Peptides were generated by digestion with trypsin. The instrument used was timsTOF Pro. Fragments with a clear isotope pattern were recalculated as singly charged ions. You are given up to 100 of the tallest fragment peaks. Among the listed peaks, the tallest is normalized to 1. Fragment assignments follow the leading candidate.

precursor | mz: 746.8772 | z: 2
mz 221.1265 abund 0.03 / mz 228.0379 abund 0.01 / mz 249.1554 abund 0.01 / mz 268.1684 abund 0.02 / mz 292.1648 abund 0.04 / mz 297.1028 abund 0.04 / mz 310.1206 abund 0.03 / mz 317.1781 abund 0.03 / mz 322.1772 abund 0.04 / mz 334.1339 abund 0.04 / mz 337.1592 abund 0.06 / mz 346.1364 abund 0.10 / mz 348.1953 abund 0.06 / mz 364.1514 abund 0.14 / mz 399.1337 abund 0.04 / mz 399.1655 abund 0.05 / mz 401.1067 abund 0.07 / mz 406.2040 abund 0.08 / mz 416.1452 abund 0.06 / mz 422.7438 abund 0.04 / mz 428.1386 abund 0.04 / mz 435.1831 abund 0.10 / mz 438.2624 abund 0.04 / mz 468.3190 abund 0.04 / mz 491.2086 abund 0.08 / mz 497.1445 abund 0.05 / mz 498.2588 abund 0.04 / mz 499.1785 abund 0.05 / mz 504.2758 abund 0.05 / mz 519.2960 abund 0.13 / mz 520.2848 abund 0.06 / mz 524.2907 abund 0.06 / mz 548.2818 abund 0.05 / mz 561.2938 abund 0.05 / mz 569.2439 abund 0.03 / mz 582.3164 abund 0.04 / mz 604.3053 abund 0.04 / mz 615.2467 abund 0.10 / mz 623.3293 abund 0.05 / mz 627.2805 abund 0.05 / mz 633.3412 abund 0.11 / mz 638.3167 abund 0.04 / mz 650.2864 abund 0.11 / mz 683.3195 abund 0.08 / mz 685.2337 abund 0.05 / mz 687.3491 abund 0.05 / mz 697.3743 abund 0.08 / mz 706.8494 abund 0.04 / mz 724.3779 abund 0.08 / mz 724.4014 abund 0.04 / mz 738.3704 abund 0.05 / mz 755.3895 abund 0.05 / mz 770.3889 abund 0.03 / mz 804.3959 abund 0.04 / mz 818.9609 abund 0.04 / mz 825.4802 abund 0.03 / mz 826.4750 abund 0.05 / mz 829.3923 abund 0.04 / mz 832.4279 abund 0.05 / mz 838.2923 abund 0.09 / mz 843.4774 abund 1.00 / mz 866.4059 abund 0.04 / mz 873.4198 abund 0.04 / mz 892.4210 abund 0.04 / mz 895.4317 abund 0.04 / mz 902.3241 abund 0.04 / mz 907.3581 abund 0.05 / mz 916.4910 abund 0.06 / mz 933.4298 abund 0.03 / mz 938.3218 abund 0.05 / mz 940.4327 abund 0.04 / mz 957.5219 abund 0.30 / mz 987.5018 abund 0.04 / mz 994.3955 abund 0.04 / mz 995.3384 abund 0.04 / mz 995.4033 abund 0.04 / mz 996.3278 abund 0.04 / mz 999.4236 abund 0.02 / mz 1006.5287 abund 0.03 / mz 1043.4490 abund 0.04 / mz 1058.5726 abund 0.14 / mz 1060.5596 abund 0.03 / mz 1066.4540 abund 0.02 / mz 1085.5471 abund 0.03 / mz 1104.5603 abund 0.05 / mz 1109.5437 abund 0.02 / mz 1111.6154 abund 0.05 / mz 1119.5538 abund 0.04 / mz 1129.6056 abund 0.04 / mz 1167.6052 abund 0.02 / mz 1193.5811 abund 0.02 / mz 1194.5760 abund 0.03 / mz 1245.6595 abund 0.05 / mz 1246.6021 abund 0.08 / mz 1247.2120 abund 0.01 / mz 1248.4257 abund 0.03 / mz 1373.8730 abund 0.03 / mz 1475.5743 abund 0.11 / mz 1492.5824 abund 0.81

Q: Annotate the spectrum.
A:
519.2960 → y(4)+
633.3412 → y(5)+
843.4774 → y(7)+
957.5219 → y(8)+
1058.5726 → y(9)+
1129.6056 → y(10)+
364.1514 → b(3)+
435.1831 → b(4)+
650.2864 → b(6)+
687.3491 → y(12)-H2O++
346.1364 → b(3)-H2O+
221.1265 → a(2)+
738.3704 → precursor-NH3++
697.3743 → internal-PLNLC(+57.02)V

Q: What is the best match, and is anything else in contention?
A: TFDATNPLNLC(+57.02)VK, probability 0.99

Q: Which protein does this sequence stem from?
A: Serine/threonine-protein kinase Nek9 (NEK9, Q8TD19), residues 250 to 262.

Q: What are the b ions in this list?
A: b3, b4 and b6.